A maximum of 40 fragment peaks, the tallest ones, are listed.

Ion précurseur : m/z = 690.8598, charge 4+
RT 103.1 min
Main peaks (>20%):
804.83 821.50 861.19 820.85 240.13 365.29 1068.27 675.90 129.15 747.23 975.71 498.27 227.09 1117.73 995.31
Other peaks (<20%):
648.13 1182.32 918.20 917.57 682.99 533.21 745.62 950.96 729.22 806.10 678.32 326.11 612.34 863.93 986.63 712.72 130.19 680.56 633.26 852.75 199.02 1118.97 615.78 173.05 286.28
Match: EK(carb)PEVWDILDEVIREHPVMLNR
Confidence: 0.45
Other contenders: (carb)-EKPEVWDILDEVIREHPVMLNR [0.25]; none of these [0.30]
Peak annotations (top candidate): 365.29 = y6 2+ | 498.27 = y8 2+ or y12 3+ | 533.21 = y4 | 729.22 = y6 | 745.62 = y18 3+ | 747.23 = y12 2+ | 804.83 = y13 2+ | 820.85 = y20 3+ | 861.19 = y14 2+ | 917.57 = y15 2+ | 995.31 = y8 | 1068.27 = y17 2+ | 1117.73 = y18 2+ | 1182.32 = y19 2+

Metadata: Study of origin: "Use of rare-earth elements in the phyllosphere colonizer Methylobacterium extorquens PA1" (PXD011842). The analysed material came from Methylorubrum extorquens PA1. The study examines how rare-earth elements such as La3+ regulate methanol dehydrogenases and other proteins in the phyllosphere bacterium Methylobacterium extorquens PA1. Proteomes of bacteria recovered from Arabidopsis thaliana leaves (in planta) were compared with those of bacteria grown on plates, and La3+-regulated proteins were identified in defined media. Sample conditions: strain: PA1; material: bacterial cells. Enzyme: trypsin. MS instrument: Orbitrap Fusion | fragmentation: HCD. Low-resolution MS/MS; allow 0.5 m/z on fragment masses.